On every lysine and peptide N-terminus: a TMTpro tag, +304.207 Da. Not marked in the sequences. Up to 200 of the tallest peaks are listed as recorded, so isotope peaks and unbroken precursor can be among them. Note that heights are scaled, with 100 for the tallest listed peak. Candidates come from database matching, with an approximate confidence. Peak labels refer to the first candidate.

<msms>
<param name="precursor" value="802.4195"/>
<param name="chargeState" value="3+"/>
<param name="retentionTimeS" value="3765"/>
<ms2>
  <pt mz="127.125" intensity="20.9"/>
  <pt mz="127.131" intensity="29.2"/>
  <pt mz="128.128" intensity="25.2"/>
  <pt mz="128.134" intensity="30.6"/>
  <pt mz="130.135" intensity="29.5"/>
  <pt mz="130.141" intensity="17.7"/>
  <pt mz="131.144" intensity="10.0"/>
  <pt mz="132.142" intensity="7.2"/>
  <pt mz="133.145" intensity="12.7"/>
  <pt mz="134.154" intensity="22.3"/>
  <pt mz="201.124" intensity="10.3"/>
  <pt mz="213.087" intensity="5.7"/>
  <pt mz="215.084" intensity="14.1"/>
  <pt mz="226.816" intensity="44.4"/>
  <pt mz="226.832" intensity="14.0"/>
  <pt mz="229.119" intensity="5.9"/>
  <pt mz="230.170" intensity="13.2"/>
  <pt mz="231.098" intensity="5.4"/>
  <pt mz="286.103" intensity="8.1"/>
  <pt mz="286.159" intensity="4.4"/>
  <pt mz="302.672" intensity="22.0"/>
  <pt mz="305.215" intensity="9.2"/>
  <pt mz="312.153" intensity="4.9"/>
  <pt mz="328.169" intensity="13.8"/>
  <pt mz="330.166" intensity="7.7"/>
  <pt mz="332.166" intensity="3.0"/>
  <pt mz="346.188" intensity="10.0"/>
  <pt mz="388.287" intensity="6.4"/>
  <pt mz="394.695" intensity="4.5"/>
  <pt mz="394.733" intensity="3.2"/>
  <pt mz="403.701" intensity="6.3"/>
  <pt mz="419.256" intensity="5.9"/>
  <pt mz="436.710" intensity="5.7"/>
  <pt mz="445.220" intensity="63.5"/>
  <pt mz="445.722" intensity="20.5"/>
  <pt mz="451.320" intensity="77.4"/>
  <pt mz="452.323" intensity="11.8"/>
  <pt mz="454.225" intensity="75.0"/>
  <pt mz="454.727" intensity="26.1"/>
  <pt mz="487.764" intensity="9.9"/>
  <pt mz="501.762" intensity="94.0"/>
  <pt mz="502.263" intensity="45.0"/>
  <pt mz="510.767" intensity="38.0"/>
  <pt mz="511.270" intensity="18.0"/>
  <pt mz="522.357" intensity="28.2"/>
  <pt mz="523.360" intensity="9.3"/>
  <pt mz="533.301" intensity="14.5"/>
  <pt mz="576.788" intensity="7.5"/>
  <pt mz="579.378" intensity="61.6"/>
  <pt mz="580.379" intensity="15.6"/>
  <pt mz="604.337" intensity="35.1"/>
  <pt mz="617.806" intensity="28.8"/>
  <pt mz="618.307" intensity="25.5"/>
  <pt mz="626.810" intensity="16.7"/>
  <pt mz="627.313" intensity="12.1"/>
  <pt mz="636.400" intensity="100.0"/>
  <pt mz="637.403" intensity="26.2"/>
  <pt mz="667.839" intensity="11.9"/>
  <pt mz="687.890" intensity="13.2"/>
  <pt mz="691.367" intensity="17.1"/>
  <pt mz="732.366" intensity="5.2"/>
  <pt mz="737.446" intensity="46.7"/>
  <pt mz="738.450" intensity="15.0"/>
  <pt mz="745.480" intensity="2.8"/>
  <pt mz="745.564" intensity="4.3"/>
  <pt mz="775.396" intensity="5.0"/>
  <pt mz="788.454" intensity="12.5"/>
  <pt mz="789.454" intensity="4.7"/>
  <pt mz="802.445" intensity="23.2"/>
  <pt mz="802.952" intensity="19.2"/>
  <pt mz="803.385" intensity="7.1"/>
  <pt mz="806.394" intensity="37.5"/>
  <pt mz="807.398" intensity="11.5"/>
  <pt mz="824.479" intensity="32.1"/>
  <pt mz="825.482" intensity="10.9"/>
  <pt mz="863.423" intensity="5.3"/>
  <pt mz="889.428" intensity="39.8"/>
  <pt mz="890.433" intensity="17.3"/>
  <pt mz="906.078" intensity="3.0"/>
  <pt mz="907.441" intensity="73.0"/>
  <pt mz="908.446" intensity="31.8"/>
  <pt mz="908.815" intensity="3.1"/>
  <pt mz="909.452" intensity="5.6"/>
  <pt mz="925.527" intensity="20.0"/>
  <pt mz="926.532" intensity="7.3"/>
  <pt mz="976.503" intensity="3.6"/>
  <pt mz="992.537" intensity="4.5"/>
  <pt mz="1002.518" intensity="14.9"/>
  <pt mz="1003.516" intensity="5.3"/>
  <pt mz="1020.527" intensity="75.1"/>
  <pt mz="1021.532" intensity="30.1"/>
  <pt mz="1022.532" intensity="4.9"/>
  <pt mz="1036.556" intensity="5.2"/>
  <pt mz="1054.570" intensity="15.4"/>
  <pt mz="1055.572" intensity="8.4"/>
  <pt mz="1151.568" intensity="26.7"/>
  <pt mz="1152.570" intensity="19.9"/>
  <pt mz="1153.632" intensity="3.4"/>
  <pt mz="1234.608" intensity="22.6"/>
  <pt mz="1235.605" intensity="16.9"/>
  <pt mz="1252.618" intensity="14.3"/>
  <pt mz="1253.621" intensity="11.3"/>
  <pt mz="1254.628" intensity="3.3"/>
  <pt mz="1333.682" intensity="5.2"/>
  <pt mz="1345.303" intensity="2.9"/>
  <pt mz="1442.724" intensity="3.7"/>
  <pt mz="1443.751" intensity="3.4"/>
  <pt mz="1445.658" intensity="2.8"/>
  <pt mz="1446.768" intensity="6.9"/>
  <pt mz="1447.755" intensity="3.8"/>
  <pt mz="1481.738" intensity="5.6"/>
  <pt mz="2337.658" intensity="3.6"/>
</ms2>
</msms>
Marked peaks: y_1 = 451.320, y_2 = 522.357, y_3 = 579.378, y_4 = 636.400, y_5 = 737.446, y_6 = 824.479, y_7 = 925.527, y_8 = 1054.570, y_9 = 1153.632, b_1 = 419.256, b_2 = 533.301, b_3 = 604.337, b_4 = 691.367, b_5 = 806.394, b_6 = 907.441, b_7 = 1020.527, b_8 = 1151.568, b_9 = 1252.618, y_8-H2O = 1036.556, b_6-H2O = 889.428, b_7-H2O = 1002.518, b_9-H2O = 1234.608, b_10-H2O = 1333.682, a_7 = 992.537, internal TV = 201.124, internal ET-H2O = 213.087, internal VE = 229.119, internal ET = 231.098, internal DTL-H2O = 312.153, internal DTL = 330.166, internal MTV = 332.166, cleaved tag = 305.215, reporter ion = 127.125, reporter ion = 127.131, reporter ion = 128.128, reporter ion = 128.134, reporter ion = 130.135, reporter ion = 130.141, reporter ion = 131.144, reporter ion = 132.142, reporter ion = 133.145, reporter ion = 134.154, y_1 isotope = 452.323, y_2 isotope = 523.360, y_3 isotope = 580.379, y_4 isotope = 637.403, y_5 isotope = 738.450, b_5 isotope = 807.398, y_6 isotope = 825.482, b_6-H2O isotope = 890.433, b_6 isotope = 908.446, b_6 2nd isotope = 909.452, y_7 isotope = 926.532, b_7-H2O isotope = 1003.516, b_7 isotope = 1021.532, b_7 2nd isotope = 1022.532, y_8 isotope = 1055.572, b_8 isotope = 1152.570, b_9-H2O isotope = 1235.605, b_9 isotope = 1253.621, b_9 2nd isotope = 1254.628
Likeliest peptide: NNASDTLMTVETSTGGAK (confident)
Modified residues: only the fixed ones
Molecular formula: C87[13C]14H171N23[15N]4O37S
Precursor mass error: -1.4 ppm
Matched intensity: 62%
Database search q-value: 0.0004
Source protein: Uncharacterized protein (Bd1012, Q6MP53)
Protein's organism: Bdellovibrio bacteriovorus
Observed mass: 2404.237 Da
Residues whose order the peaks leave open: none

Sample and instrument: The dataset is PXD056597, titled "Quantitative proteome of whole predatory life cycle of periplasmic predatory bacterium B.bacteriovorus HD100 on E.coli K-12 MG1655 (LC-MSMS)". The sample was obtained from Bdellovibrio bacteriovorus HD100. Conditions of this sample: strain: HD100 and K-12 MG1655; material: cell pellet; genotype: wild type; medium: Ca/HEPES buffer. Proteolysis: trypsin. Data acquired on Orbitrap Fusion Lumos.